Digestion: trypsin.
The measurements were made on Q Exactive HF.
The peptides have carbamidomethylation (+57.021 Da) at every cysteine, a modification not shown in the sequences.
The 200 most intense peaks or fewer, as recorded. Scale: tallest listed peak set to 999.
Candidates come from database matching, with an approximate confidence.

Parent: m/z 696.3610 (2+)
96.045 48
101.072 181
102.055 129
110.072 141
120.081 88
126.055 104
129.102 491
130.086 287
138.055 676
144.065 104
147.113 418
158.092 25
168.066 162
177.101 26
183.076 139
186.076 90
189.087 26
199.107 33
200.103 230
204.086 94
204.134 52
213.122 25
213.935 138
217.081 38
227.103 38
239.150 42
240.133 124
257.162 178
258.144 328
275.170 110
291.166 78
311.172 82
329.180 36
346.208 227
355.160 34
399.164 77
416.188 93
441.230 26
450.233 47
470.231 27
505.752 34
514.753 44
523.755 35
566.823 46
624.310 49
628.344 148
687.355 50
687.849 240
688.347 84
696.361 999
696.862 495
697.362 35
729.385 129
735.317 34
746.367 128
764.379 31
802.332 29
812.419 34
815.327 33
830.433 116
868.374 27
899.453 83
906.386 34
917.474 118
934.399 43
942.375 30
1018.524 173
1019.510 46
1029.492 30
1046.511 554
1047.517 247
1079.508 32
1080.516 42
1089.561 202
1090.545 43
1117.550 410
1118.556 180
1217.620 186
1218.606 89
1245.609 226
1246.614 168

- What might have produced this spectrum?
  #1 SGDRVLTTSEAQK (99%)

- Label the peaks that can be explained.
  - 147.113: y1
- 275.170: y2
- 346.208: y3
- 764.379: y7
- 566.823: y10^2
- 416.188: b4
- 628.344: b6
- 729.385: b7
- 830.433: b8
- 917.474: b9
- 1046.511: b10
- 523.755: b10^2
- 1117.550: b11
- 1245.609: b12
- 129.102: y1-H2O
- 130.086: y1-NH3
- 257.162: y2-H2O
- 258.144: y2-NH3
- 329.180: y3-NH3
- 746.367: y7-H2O
- 399.164: b4-NH3
- 812.419: b8-H2O
- 899.453: b9-H2O
- 450.233: b9-H2O^2
- 1029.492: b10-NH3
- 514.753: b10-H2O^2
- 1217.620: a12
- 687.355: precursor-H2O^2
- 687.849: precursor-NH3^2
- 696.361: precursor^2
- 189.087: internal-TS
- 200.103: internal-AQ
- 217.081: internal-SE
- 101.072: immonium Q
- 102.055: immonium E
- 688.347: precursor-NH3^2 13C
- 696.862: precursor^2 13C
- 697.362: precursor^2 13C2
- 1047.517: b10 13C
- 1118.556: b11 13C
- 1246.614: b12 13C

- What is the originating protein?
  Uncharacterized protein (DPMN_176532, A0A9D4E9N2), residues 817 to 829.

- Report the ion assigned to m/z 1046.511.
  Assignment for m/z 1046.511: b10, i.e. the first 10 residues (SGDRVLTTSE), charge 1+.

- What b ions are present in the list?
  b4, b6, b7, b8, b9, b10, b11 and b12.

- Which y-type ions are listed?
  y1, y2, y3, y7 and y10.